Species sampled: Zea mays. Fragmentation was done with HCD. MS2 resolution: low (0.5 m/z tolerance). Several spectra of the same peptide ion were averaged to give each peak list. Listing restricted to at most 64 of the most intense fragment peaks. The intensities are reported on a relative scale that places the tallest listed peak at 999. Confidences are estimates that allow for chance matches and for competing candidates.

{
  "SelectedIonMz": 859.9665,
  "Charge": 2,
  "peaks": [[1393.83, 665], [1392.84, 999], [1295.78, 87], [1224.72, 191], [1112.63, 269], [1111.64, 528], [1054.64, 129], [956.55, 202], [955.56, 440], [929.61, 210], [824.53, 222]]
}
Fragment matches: 824.53 y8, 955.56 y9, 1054.64 y10, 1111.64 y11, 1224.72 y12, 1295.78 y13, 1392.84 y14, 956.55 y9 M+1, 1112.63 y11 M+1, 1393.83 y14 M+1
Top hit: GLGVPALGVMTASAATFR
Posterior probability: 0.90
Modified residues: none
Chemical formula: C76H127N21O22S
Order not fixed by the main ion series: G1-V4, T11-R18